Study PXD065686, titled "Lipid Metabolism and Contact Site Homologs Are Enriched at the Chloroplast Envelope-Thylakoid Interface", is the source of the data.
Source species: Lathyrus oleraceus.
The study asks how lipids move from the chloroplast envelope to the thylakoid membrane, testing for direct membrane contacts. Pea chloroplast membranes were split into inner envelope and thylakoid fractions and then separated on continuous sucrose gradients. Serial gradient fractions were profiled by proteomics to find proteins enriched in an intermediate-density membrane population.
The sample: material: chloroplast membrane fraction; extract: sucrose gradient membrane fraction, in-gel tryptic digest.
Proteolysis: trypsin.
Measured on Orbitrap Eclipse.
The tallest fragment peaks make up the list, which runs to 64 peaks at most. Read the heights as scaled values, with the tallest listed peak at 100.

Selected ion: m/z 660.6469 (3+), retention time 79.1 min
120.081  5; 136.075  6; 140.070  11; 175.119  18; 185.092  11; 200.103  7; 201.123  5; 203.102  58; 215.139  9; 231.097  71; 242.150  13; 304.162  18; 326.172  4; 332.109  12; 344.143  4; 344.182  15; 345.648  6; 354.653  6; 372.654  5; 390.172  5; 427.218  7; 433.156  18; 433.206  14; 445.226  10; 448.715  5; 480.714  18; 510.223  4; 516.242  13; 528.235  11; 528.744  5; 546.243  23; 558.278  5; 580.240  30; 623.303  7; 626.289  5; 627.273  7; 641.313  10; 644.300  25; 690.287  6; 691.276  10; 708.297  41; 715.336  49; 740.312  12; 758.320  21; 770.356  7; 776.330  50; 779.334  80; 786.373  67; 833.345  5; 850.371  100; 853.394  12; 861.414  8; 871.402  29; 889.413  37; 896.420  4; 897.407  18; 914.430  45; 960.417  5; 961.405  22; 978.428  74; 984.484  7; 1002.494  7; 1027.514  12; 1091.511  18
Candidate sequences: {"TEITTDDLLQAAQM(ox)EER": "99%"}
Modified residues: oxidation on M14
Molecular formula: C80H134N22O34S
Calculated mass: 1978.9154 Da
Matched intensity: 86%
Taxon: Pisum sativum
Precursor neutral mass: 1978.919 Da
Order not fixed by the main ion series: T1-E2, T5-D7
Fragment annotation:
120.081  5 (?); 136.075  6 (?); 140.070  11 (?); 175.119  18 (y1); 185.092  11 (?); 200.103  7 (int(QA)); 201.123  5 (?); 203.102  58 (a2); 215.139  9 (int(IT)); 231.097  71 (b2); 242.150  13 (int(LQ)); 304.162  18 (y2); 326.172  4 (b3-H2O); 332.109  12 (int(TDD)); 344.143  4 (int(DDL)); 344.182  15 (b3); 345.648  6 (y5-H2O++); 354.653  6 (y5++); 372.654  5 (?); 390.172  5 (y6++); 427.218  7 (b4-H2O); 433.156  18 (int(TTDD)); 433.206  14 (y3); 445.226  10 (b4); 448.715  5 (?); 480.714  18 (y8-H2O++); 510.223  4 (?); 516.242  13 (y4-CH4SO); 528.235  11 (?); 528.744  5 (?); 546.243  23 (?); 558.278  5 (?); 580.240  30 (y4); 623.303  7 (?); 626.289  5 (?); 627.273  7 (?); 641.313  10 (?); 644.300  25 (y5-CH4SO); 690.287  6 (y5-H2O); 691.276  10 (y5-NH3); 708.297  41 (y5); 715.336  49 (y6-CH4SO); 740.312  12 (?); 758.320  21 (b7-H2O); 770.356  7 (?); 776.330  50 (b7); 779.334  80 (y6); 786.373  67 (y7-CH4SO); 833.345  5 (y7-NH3); 850.371  100 (y7); 853.394  12 (?); 861.414  8 (a8); 871.402  29 (b8-H2O); 889.413  37 (b8); 896.420  4 (?); 897.407  18 (?); 914.430  45 (y8-CH4SO); 960.417  5 (y8-H2O); 961.405  22 (y8-NH3); 978.428  74 (y8); 984.484  7 (b9-H2O); 1002.494  7 (b9); 1027.514  12 (y9-CH4SO); 1091.511  18 (y9)